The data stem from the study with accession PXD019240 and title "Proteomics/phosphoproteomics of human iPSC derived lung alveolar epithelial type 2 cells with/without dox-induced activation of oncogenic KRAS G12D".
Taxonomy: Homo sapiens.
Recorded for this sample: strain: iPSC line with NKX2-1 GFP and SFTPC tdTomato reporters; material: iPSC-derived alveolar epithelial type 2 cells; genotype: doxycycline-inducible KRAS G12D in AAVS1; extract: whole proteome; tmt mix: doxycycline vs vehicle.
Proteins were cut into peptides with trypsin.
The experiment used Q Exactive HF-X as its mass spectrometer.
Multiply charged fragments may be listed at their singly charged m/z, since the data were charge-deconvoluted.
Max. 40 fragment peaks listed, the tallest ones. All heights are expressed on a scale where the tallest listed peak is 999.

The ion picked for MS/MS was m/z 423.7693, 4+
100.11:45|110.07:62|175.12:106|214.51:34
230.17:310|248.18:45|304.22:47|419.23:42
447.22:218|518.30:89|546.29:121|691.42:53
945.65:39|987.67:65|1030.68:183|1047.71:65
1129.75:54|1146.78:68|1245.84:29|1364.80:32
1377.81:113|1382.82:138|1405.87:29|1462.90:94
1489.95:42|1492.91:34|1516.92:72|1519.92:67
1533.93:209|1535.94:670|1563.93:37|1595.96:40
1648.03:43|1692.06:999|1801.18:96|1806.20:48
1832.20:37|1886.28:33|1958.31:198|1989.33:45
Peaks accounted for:
- y1+, 175.12
- tag ion, 230.17
- a2+, 419.23
- b2+, 447.22
- a3+, 518.30
- b3+, 546.29
- y5-NH3+, 1030.68
- y5+, 1047.71
- y6-NH3+, 1129.75
- y6+, 1146.78
- y7+, 1245.84
- y8+, 1405.87
- parent+, 1692.06
Rank 1: [TMT6plex]-GC[Carbamidomethyl]VVGTK[TMT6plex]K[TMT6plex]R
How sure: 0.99
Not ruled out: none found
Modifications: a TMT 6/10/11-plex tag on the N-terminus, carbamidomethylation on C2, a TMT 6/10/11-plex tag on K7 and a TMT 6/10/11-plex tag on K8; Elemental formula: C65[13C]12H137N18[15N]3O18S; Monoisotopic mass: 1691.0485 Da; Precursor mass error: -0.2 ppm; Explained intensity: 49%; Bonds covered: 5 of 8; From protein: Large ribosomal subunit protein uL3 (RPL3, P39023); Protein's organism: Homo sapiens